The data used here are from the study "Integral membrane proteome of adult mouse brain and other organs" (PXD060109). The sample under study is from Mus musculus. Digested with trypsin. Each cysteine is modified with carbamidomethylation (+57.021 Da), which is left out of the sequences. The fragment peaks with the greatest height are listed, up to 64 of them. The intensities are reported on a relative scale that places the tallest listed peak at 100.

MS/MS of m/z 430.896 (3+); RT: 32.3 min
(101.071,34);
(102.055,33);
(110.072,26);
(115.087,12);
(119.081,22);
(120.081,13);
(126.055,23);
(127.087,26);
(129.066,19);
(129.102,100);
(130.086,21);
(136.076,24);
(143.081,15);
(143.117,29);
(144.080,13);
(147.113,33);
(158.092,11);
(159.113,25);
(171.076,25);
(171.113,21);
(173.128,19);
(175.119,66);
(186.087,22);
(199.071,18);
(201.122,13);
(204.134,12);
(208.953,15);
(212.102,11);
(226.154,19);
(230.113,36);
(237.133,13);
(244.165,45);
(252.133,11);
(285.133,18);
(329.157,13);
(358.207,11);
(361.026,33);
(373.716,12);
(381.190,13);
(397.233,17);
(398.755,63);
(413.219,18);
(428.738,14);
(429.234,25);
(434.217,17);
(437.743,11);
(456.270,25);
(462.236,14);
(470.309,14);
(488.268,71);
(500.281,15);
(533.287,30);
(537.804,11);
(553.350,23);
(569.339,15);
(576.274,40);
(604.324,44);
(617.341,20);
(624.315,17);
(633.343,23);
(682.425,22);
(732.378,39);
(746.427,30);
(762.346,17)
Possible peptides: {"ESVTQIM(ox)KNPK": "confident"}
Explained intensity: 36%
Backbone bonds with an ion: 8 of 10
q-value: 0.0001
Source protein: Sphingosine-1-phosphate lyase 1 (Sgpl1, Q8R0X7)
Protein positions: 506-516
Order not fixed by the main ion series: E1-S2, M7-K8
Explained peaks: 101.071 imm. Q, 102.055 a1, 129.102 y1-H2O, 130.086 y1-NH3, 147.113 y1, 199.071 b2-H2O, 226.154 y2-H2O, 244.165 y2, 358.207 y3, 373.716 y6 2+, 429.234 y7-NH3 2+, 437.743 y7 2+, 456.270 y8-CH4SO 2+, 488.268 y8 2+, 537.804 y9 2+, 569.339 y5-CH4SO, 633.343 y5, 682.425 y6-CH4SO, 746.427 y6